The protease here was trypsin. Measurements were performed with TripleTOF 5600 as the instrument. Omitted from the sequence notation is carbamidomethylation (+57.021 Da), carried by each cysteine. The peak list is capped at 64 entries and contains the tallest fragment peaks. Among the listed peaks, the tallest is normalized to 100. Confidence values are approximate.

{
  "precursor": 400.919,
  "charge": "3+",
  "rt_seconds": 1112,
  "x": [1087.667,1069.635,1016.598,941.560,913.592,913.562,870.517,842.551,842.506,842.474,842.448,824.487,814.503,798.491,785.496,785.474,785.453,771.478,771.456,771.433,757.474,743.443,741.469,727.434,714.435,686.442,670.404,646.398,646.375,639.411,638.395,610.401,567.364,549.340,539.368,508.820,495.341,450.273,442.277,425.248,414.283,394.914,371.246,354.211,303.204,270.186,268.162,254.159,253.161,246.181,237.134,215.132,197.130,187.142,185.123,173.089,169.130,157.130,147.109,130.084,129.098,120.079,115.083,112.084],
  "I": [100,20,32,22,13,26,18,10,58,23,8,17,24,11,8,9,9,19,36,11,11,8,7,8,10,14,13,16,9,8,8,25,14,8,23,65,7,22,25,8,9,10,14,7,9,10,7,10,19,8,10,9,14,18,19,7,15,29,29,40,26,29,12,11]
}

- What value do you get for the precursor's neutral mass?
  First m/z − 1.00728, then × 3: 1199.735 Da.

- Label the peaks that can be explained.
  y2+ +VK	246.181
y3+ +G	303.204
y4+ +F	450.273
y5+ +V	549.340
y6+ +P	646.398
y9++ +TLR	508.820
y10+ +A	1087.667
y1-NH3+	130.084
y2-NH3++	115.083
y7-NH3+	785.474
b3-H2O+	268.162
a2+	157.130
precursor-H2O+++	394.914
int ATLR	442.277
imm(F)	120.079

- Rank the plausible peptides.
  LATLRPVFGVK
Posterior probability: 99%

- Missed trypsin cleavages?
  Zero.

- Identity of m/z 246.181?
  It is y2+ at m/z 246.181: the last 2 residues (VK), charge 1+.